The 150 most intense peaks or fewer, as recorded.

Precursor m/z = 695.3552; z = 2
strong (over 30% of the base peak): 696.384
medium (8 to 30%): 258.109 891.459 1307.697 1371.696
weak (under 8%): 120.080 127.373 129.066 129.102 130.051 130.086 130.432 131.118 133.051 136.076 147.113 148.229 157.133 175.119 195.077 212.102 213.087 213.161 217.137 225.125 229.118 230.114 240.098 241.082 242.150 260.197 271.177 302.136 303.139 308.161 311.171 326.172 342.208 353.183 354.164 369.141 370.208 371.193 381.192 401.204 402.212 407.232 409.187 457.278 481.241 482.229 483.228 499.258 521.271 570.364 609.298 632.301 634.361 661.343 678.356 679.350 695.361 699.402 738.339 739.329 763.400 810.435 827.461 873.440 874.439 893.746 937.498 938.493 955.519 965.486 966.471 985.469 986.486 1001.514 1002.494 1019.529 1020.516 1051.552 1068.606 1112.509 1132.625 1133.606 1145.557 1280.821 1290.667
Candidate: QELQQELNM(ox)LK 99%
Modified residues: oxidation on M9
Elemental formula: C58H100N16O21S
Calculated monoisotopic mass: 1388.6970 Da
Precursor mass error: -0.8 ppm
Intensity explained: 41%
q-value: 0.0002
Protein match: RNA helicase (LOC113502214, A0A7E5WGD4)
Position in protein: 814-824
Measured neutral mass: 1388.696 Da
Assigned peaks: 129.10: y1-18; 130.09: y1-17; 147.11: y1; 230.11: a2; 240.10: b2-18; 241.08: b2-17; 242.15: int(LQ); 258.11: b2; 260.20: y2; 353.18: b3-18; 354.16: b3-17; 370.21: int(LQQ); 371.19: b3; 407.23: y3; 457.28: y4-64; 481.24: b4-18; 482.23: b4-17; 499.26: b4; 521.27: y4; 570.36: y5-64; 609.30: b5-18; 634.36: y5; 695.36: prec^2; 699.40: y6-64; 738.34: b6-18; 739.33: b6-17; 763.40: y6; 827.46: y7-64; 873.44: y7-18; 874.44: y7-17; 891.46: y7; 955.52: y8-64; 1001.51: y8-18; 1002.49: y8-17; 1019.53: y8; 1068.61: y9-64; 1112.51: b9-18

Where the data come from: Species listed for the study: Spodoptera frugiperda and Trichoplusia ni. Sample conditions: strain: High Five; material: cells; extract: tryptic peptides, high pH reversed-phase prefractionated; method: MaxQuant Andromeda peak list, HCD FTMS. Digestion protease: trypsin. The peak lists were processed by MaxQuant, which moves fragments of known charge to their 1+ m/z.